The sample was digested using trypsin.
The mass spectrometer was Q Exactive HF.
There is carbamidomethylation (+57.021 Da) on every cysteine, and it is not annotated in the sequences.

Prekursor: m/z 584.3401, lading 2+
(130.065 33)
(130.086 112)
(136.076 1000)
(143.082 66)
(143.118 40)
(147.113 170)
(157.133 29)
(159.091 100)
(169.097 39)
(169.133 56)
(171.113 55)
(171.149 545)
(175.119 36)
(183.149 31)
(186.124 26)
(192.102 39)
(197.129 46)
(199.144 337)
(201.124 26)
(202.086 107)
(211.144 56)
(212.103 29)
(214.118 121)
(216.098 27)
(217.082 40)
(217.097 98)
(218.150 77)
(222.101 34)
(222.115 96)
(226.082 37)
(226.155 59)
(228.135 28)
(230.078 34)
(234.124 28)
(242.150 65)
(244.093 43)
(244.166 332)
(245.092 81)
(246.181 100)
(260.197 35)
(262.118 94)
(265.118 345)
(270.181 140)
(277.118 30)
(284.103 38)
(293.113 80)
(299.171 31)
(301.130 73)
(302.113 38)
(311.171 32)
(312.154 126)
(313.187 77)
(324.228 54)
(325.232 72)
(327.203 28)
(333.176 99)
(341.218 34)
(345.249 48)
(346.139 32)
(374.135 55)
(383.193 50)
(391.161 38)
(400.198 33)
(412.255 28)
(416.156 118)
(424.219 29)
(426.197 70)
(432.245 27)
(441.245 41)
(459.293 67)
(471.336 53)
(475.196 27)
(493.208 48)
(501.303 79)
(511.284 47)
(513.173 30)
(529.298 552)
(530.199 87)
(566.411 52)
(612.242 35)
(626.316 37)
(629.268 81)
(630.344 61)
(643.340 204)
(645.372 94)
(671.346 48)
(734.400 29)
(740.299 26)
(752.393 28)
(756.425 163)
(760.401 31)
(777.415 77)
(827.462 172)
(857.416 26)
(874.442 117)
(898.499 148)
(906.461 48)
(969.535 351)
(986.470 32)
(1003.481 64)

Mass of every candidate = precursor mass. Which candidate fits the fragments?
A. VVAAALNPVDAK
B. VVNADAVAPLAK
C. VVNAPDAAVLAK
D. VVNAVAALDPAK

Option A: VVAAALNPVDAK. Per candidate, the matched b and y ions number 14 for A, 5 for B, 5 for C and 5 for D.

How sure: 0.99
Explained peaks:
- 147.113: y1
- 218.150: y2
- 333.176: y3
- 432.245: y4
- 529.298: y5
- 643.340: y6
- 756.425: y7
- 827.462: y8
- 898.499: y9
- 969.535: y10
- 199.144: b2
- 270.181: b3
- 341.218: b4
- 412.255: b5
- 130.086: y1-NH3
- 201.124: y2-NH3
- 511.284: y5-H2O
- 626.316: y6-NH3
- 171.149: a2
- 214.118: internal-AAA
- 242.150: internal-VAA
- 299.171: internal-ALN
- 311.171: internal-NPV
- 312.154: internal-PVD
- 313.187: internal-VAAA
- 327.203: internal-AAAL
- 383.193: internal-PVDA
- 426.197: internal-NPVD
Looks chimeric with: YENDWNVVK (2+, m/z 583.78): y2 246.181, b2 293.113, y3 345.249, y4 459.293, y5 645.372, y6 760.401, y7 874.442, y8 1003.481